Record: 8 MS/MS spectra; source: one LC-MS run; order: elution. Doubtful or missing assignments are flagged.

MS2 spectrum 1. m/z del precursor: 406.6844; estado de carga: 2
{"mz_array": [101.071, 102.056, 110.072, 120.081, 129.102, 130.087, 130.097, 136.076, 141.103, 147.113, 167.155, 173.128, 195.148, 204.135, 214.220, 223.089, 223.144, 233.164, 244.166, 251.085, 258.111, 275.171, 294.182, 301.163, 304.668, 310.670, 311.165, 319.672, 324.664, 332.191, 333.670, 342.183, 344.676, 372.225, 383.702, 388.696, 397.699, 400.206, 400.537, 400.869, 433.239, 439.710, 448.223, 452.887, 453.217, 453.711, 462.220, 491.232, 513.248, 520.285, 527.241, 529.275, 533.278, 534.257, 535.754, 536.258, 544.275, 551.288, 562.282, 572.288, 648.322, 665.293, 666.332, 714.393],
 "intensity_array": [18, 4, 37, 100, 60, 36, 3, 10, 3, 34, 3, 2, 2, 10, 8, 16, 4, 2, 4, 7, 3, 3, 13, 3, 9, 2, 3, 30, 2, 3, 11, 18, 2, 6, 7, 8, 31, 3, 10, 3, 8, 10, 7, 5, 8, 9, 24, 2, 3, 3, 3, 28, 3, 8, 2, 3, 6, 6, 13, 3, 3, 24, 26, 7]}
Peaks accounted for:
102.056 immonium E
120.081 immonium F
129.102 y1-H2O
130.087 y1-NH3
147.113 y1
204.135 y2
223.089 a2
251.085 b2
275.171 y3
332.191 y4
433.239 y5
544.275 y6-H2O
562.282 y6
665.293 y7
Top candidate: FCETGAGK
Match confidence: 99%
Other possibilities: none close
Mods: none | Molecular formula: C34H53N9O12S | Precursor mass error: +1.0 ppm | Protein match: Tubulin alpha-4A chain (Tuba4a, P68368) | Cleavage: one end was not made by the enzyme

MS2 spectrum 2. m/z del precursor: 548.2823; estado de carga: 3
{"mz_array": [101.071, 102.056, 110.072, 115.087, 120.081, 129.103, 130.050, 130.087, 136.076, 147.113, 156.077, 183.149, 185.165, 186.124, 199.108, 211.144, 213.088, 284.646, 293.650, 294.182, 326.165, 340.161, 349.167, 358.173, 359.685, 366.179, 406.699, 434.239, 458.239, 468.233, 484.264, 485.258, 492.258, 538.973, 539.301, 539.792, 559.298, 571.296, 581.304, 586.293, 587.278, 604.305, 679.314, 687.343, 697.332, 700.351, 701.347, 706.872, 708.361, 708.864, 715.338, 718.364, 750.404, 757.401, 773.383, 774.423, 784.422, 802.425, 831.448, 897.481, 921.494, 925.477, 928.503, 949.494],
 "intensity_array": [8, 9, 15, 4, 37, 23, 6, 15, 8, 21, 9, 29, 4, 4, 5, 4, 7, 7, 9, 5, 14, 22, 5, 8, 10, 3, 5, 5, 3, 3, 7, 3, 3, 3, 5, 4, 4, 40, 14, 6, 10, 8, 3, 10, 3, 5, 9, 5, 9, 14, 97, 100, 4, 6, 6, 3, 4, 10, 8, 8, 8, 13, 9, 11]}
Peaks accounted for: no ion series assigned
Top candidate: none found

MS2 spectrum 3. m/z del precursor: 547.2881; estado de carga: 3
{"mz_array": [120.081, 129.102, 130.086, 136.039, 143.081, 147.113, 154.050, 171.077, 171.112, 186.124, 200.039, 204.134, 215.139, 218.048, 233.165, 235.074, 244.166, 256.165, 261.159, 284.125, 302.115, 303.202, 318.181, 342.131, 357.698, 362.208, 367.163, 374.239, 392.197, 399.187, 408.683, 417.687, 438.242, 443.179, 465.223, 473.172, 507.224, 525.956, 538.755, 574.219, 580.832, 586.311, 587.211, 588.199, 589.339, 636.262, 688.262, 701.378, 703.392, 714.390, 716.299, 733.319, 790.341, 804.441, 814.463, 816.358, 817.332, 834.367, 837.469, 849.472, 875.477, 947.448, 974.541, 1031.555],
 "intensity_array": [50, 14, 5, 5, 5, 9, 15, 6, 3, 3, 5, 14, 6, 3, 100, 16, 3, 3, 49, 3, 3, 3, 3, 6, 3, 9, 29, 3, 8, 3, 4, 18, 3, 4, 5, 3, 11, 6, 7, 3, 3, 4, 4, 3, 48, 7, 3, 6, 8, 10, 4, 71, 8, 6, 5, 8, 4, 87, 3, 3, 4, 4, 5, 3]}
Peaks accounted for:
129.102 y1-H2O
130.086 y1-NH3
147.113 y1
171.077 b2-CH4SO
186.124 y2-H2O
204.134 y2
235.074 b2
303.202 y3
374.239 y4
399.187 b4-CH4SO
525.956 parent-CH4SO 3+
589.339 y12 2+
703.392 y14 2+
Top candidate: SM[Oxidation]IDPPRAAVPDAVGK
Match confidence: 90%
Other possibilities: none close
Mods: oxidation on M2 | Molecular formula: C70H118N20O23S | Precursor mass error: +1.5 ppm | Cleavage: one end was not made by the enzyme

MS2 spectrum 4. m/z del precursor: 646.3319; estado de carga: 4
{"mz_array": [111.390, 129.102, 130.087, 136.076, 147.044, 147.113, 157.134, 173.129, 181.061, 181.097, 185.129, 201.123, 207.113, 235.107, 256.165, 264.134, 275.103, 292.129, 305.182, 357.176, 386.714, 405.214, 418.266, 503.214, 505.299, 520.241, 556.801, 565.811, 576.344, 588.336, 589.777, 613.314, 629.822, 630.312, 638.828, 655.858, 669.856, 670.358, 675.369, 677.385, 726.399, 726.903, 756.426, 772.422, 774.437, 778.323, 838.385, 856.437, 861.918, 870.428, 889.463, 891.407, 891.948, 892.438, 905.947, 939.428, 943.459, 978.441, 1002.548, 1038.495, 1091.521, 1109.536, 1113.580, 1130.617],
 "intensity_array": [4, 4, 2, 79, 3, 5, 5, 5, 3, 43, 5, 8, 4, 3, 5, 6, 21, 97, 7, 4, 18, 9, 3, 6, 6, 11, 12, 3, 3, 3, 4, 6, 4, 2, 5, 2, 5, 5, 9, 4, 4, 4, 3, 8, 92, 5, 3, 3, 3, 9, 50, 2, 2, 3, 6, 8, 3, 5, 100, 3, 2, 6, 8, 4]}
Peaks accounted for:
129.102 y1-H2O
130.087 y1-NH3
147.113 y1
386.714 y7 2+
588.336 y5
675.369 y6
772.422 y7
861.918 b16-NH3 2+
870.428 b16 2+
905.947 b17 2+
Top candidate: LLDHITNNQDFRGSAGAPSVENVK
Match confidence: 60%
Other possibilities: none close

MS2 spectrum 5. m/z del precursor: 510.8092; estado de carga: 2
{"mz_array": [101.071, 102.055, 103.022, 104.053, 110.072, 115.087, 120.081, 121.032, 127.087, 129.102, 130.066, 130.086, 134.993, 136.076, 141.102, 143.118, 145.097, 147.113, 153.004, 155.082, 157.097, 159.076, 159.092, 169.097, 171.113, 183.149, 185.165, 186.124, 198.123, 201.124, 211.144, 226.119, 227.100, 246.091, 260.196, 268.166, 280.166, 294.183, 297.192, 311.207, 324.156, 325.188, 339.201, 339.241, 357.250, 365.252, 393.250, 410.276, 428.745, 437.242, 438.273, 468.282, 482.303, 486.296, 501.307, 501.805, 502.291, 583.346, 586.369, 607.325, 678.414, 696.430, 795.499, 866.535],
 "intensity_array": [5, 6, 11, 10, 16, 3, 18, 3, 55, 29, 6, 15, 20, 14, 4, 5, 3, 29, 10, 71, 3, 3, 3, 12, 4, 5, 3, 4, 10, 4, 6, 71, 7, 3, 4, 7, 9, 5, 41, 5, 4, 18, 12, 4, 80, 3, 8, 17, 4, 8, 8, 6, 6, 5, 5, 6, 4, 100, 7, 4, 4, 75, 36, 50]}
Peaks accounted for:
102.055 immonium E
127.087 a2
129.102 y1-H2O
130.086 y1-NH3
141.102 internal PA-CO
143.118 internal AV-CO
147.113 y1
155.082 b2
169.097 internal PA
171.113 internal AV
183.149 internal LP-CO
198.123 a3
211.144 internal LP
226.119 b3
260.196 y2
268.166 internal PAV
297.192 a4
324.156 internal PEP
325.188 b4
339.241 y3-H2O
357.250 y3
410.276 a5
437.242 internal LPEP
438.273 b5
468.282 y4-H2O
482.303 y9 2+
486.296 y4
501.805 parent-H2O 2+
502.291 parent-NH3 2+
583.346 y5
678.414 y6-H2O
696.430 y6
795.499 y7
866.535 y8
Top candidate: GPAVLPEPLK
Match confidence: 99%
Other possibilities: none close
Mods: none | Molecular formula: C48H81N11O13 | Precursor mass error: +2.3 ppm | Protein match: Synaptojanin-1 (Synj1, Q8CHC4)

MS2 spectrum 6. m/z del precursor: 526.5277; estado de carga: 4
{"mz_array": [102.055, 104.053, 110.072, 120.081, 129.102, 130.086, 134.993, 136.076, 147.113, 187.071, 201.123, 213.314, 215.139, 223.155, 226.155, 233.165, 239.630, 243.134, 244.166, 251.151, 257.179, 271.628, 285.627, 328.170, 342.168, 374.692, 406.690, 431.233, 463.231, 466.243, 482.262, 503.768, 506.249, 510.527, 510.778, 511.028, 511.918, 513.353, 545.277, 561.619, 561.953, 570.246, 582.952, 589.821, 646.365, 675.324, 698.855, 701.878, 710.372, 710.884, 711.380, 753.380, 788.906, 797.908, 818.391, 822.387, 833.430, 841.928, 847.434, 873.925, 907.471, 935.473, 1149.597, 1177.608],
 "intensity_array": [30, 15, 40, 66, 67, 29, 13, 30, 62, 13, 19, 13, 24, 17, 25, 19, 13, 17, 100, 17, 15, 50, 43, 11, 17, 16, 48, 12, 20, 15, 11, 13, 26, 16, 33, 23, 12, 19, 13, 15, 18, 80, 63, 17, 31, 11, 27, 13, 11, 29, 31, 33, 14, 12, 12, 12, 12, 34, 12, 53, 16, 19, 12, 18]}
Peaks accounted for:
102.055 immonium E
104.053 immonium M
110.072 immonium H
120.081 immonium F
129.102 y1-H2O
130.086 y1-NH3
147.113 y1
215.139 internal LE-CO
223.155 internal HL-CO
226.155 y2-H2O
243.134 internal LE
244.166 y2
251.151 internal HL
285.627 b4 2+
342.168 b5 2+
406.690 b6 2+
463.231 b7 2+
506.249 b4-CH4SO
510.527 parent-CH4SO 4+
510.778 parent-CH4SO 4+ isotope
511.028 parent-CH4SO 4+ 2nd isotope
511.918 b11 3+
570.246 b4
582.952 b13 3+
589.821 y9 2+
646.365 y10 2+
701.878 y11-H2O 2+
710.884 y11 2+
711.380 y11 2+ isotope
873.925 b13 2+
Top candidate: M[Oxidation]REHLELFW[Dioxidation]SRVNIPK
Match confidence: 70%
Other possibilities: MREH[Oxidation]LELFW[Dioxidation]SRVNIPK [10%]
The fragments leave the site open.

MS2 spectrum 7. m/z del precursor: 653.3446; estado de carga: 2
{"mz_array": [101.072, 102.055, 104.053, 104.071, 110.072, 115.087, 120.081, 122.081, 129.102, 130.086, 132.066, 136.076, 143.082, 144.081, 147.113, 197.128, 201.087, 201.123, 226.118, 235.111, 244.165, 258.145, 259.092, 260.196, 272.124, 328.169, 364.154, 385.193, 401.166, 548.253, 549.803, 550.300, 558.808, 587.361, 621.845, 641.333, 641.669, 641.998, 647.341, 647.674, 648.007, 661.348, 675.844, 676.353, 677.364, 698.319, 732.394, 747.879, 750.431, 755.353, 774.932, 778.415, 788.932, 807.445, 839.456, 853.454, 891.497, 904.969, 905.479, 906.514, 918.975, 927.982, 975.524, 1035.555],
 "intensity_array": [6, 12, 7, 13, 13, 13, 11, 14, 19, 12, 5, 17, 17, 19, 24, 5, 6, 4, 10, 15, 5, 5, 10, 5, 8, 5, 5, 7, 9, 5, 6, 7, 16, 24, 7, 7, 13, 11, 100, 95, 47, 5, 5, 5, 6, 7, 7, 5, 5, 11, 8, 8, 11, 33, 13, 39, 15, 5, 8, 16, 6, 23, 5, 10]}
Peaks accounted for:
101.072 immonium Q
129.102 y1-H2O
130.086 y1-NH3
147.113 y1
258.145 a3
260.196 y2
549.803 y10-H2O 2+
550.300 y10-NH3 2+
558.808 y10 2+
677.364 y6
891.497 y8
Top candidate: TSPQTLSNLCLK as its M+1 isotope
Match confidence: 75%
Other possibilities: none close

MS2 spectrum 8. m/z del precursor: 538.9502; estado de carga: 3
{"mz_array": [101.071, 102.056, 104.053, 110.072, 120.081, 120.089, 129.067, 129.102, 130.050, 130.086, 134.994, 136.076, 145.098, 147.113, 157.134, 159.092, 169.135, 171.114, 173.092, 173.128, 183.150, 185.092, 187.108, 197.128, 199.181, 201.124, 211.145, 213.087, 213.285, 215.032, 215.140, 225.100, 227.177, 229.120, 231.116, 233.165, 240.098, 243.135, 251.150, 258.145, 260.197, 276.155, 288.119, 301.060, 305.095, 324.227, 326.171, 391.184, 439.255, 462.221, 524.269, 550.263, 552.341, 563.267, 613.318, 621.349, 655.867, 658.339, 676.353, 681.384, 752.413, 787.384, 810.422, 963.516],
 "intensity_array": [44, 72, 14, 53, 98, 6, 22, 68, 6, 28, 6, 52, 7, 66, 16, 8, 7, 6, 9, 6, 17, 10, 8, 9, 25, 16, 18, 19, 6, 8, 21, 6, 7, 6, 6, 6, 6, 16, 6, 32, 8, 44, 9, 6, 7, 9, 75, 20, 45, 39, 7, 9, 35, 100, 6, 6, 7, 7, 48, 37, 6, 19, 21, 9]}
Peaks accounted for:
101.071 immonium Q
102.056 immonium E
129.102 y1-H2O
130.086 y1-NH3
145.098 internal TA-CO
147.113 y1
173.092 internal TA
183.150 internal PL-CO
185.092 a2
197.128 internal LT-H2O
199.181 internal LI-CO
211.145 internal PL
213.087 b2
215.140 internal LT
227.177 internal LI
243.135 internal LE
258.145 y2-H2O
276.155 y2
288.119 internal TAD
324.227 internal PLI
326.171 b3
391.184 y3
439.255 b4
462.221 y4
552.341 b5
563.267 y5
658.339 y6-H2O
676.353 y6
681.384 b6
787.384 y7-NH3
810.422 b7
Top candidate: DPLILEEQLTADEK as its M+1 isotope
Match confidence: 99%
Other possibilities: none close
Mods: none | Molecular formula: C70H116N16O27 | Protein match: Glutaryl-CoA dehydrogenase, mitochondrial (Gcdh, Q60759)

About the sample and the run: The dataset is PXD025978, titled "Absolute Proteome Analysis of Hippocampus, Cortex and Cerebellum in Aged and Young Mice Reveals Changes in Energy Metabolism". Sample organism: Mus musculus. The sample: strain: C57BL/10J; extract: SDS lysate, MED FASP LysC and trypsin digest. Digested with trypsin. Peptides were fragmented with HCD and the spectra were recorded on Q Exactive HF.